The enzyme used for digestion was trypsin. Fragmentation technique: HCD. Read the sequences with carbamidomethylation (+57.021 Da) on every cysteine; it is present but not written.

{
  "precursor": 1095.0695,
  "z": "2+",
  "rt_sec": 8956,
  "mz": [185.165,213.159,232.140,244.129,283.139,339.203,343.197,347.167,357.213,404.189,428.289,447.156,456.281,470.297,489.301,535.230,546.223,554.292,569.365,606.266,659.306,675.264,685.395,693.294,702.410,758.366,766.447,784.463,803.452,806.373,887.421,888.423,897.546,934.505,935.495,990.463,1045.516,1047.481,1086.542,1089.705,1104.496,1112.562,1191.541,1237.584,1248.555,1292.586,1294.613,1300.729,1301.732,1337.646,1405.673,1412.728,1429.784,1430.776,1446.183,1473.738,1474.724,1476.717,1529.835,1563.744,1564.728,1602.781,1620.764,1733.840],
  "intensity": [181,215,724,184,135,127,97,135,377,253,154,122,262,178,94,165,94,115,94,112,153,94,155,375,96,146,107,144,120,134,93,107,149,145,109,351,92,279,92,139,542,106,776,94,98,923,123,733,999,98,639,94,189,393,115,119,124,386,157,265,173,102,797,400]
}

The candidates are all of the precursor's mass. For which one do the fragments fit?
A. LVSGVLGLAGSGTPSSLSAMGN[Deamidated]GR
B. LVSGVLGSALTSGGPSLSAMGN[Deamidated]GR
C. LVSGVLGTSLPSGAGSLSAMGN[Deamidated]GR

LVSGVLGSALTSGGPSLSAMGN[Deamidated]GR (B).

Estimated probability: 99%
Peak annotations:
1292.59 y14
1620.76 y18
1191.54 y13
232.14 y2
1405.67 y15
1104.50 y12
1733.84 y19
1476.72 y16
357.21 b4
693.29 y7
990.46 y10
1047.48 y11
1563.74 y17
456.28 b5
404.19 y4
213.16 b2
244.13 internal VSG
185.17 a2
535.23 y5
428.29 a5
897.55 b10
784.46 b9
347.17 y3
806.37 y8
339.20 b4-H2O
606.27 y6
766.45 b9-H2O
343.20 internal VSGV
569.37 b6
1086.54 precursor-NH3 2+